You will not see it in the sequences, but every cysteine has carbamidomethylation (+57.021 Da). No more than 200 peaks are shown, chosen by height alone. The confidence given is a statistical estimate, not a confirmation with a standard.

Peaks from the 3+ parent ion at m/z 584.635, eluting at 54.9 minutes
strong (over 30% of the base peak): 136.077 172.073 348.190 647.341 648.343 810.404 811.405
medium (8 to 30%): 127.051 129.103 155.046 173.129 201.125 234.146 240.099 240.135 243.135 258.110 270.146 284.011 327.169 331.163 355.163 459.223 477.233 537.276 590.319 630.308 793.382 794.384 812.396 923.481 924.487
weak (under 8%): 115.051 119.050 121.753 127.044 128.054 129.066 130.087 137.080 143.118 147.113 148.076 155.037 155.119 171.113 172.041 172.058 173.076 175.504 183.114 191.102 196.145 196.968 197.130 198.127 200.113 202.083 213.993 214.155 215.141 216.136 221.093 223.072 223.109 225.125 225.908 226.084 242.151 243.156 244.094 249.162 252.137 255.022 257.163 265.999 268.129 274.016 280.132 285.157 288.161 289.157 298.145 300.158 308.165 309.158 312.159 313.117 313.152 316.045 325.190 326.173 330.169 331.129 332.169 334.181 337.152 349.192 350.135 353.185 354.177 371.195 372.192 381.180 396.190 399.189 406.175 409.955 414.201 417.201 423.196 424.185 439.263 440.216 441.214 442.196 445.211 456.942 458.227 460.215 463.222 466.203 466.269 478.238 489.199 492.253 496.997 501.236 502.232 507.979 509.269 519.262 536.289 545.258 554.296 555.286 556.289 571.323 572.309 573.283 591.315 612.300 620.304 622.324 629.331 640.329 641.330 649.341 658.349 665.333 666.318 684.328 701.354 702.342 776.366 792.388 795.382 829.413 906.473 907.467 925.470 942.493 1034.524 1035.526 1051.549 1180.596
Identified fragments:
| m/z | ion |
|---|---|
| 647.34 | y6 |
| 810.40 | y7 |
| 136.08 | imm(Y) |
| 172.07 | b2 |
| 811.41 | y7 13C |
| 648.34 | y6 13C |
| 348.19 | y3 |
| 477.23 | y4 |
| 590.32 | y5 |
| 155.05 | b2-NH3 |
| 459.22 | b5 |
| 923.48 | y8 |
| 240.10 | internal-EQ-H2O |
| 331.16 | y3-NH3 |
| 173.13 | internal-LS-CO |
| 234.15 | y2 |
| 924.49 | y8 13C |
| 243.14 | internal-LE |
| 793.38 | y7-NH3 |
| 794.38 | y7-NH3 13C |
| 355.16 | b4-NH3 |
| 129.10 | y1-H2O |
| 630.31 | y6-NH3 |
| 258.11 | internal-EQ |
| 201.13 | internal-LS |
| 285.16 | b3 |
| 442.20 | b5-NH3 |
| 353.19 | internal-LEQ-H2O |
| 371.20 | internal-LEQ |
| 629.33 | y6-H2O |
| 458.23 | internal-SLEQ |
| 1034.52 | y9-NH3 |
| 417.20 | internal-SSLE |
| 372.19 | b4 |
| 684.33 | b7-NH3 |
| 649.34 | y6 13C2 |
| 137.08 | imm(Y) 13C |
| 143.12 | internal-GL-CO |
| 147.11 | y1 |
| 221.09 | internal-YG |
| 829.41 | b8 |
| 478.24 | y4 13C |
| 257.16 | a3 |
| 795.38 | y7-NH3 13C2 |
| 792.39 | y7-H2O |
| 572.31 | b6 |
| 226.08 | internal-EN-H2O |
| 354.18 | b4-H2O |
| 215.14 | internal-LE-CO |
| 216.14 | y2-H2O |
| 441.21 | b5-H2O |
| 555.29 | b6-NH3 |
| 1051.55 | y9 |
| 225.13 | internal-LE-H2O |
| 173.08 | b2 13C |
| 171.11 | internal-GL |
| 1035.53 | y9-NH3 13C |
| 554.30 | b6-H2O |
| 463.22 | internal-YGLE |
| 1180.60 | y10 |
| 925.47 | b9-NH3 |
| 701.35 | b7 |
| 942.49 | b9 |
| 244.09 | internal-EN |
| 183.11 | internal-LS-H2O |
| 331.13 | internal-ENS |
| 330.17 | internal-SLE |
| 130.09 | y1-NH3 |
| 349.19 | y3 13C |
| 312.16 | internal-SLE-H2O |
| 202.08 | internal-NS |
| 268.13 | b3-NH3 |
| 332.17 | y3-NH3 13C |
| 242.15 | internal-QI |
| 313.12 | internal-ENS-H2O |
| 414.20 | internal-GLEN |
| 300.16 | internal-GLE |
| 556.29 | b6-NH3 13C |
| 214.16 | internal-QI-CO |
| 334.18 | internal-IYG |
Sequences that fit:
* GNLSSLEQIYGLENSK - very strong, 99%
Protein match: Cell cycle checkpoint protein RAD17 (RAD17, O75943); Neutral mass: 1750.883 Da; Order taken from the database: G1-N2

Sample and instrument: Sample: Homo sapiens. Cleaved with trypsin. Fragmentation used: HCD.